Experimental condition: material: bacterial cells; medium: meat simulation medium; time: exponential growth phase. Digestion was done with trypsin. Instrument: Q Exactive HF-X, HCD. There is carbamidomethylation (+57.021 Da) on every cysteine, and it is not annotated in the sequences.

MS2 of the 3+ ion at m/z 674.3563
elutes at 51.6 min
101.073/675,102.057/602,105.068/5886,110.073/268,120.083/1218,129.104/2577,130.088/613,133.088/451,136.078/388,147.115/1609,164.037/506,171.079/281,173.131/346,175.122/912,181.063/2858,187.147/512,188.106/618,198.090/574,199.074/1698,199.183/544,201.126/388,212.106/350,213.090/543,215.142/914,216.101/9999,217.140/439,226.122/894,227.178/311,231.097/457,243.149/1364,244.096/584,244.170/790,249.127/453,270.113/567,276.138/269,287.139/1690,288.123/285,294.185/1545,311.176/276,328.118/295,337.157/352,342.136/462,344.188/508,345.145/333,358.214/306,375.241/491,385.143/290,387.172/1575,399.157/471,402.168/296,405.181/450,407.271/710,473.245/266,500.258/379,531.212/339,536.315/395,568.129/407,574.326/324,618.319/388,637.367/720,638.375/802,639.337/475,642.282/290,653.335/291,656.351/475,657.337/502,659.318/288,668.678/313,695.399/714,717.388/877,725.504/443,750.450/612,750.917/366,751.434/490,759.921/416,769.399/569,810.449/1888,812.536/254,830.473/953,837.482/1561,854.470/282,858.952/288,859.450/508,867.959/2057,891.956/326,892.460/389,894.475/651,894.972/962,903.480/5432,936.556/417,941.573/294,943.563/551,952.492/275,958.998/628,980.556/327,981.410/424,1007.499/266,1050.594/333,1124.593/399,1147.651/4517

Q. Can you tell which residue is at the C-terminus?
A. Lysine, symbol K.

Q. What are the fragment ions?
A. 101.073 immonium Q; 102.057 immonium E; 120.083 immonium F; 129.104 y1-H2O+; 130.088 y1-NH3+; 147.115 y1+; 173.131 internal SL-CO; 187.147 internal LT-CO; 188.106 a2+; 198.090 b2-H2O+; 199.074 b2-NH3+; 201.126 internal SL; 212.106 internal PN; 215.142 internal LT; 216.101 b2+; 243.149 internal NK; 244.096 internal EN; 270.113 b3-NH3+; 287.139 b3+; 288.123 internal ADT; 294.185 y2+; 311.176 internal PNV; 344.188 internal LTE; 345.145 internal TEN; 385.143 b4-NH3+; 402.168 b4+; 407.271 y3+; 473.245 internal TENK; 536.315 y4+; 574.326 y10++; 637.367 y5+; 638.375 y11++; 668.678 precursor-NH3+++; 695.399 y12++; 750.450 y6+; 750.917 y13-H2O++; 759.921 y13++; 810.449 y14++; 837.482 y7+; 858.952 y15-H2O++; 859.450 y15-NH3++; 867.959 y15++; 894.475 y16-H2O++; 894.972 y16-NH3++; 903.480 y16++; 936.556 y8+; 958.998 y17-NH3++; 1050.594 y9+; 1147.651 y10+

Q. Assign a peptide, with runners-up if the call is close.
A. SQADTENKPNVSLTELFK (99%)

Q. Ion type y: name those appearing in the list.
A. y1, y2, y3, y4, y5, y6, y7, y8, y9, y10, y11, y12, y13, y14, y15 and y16.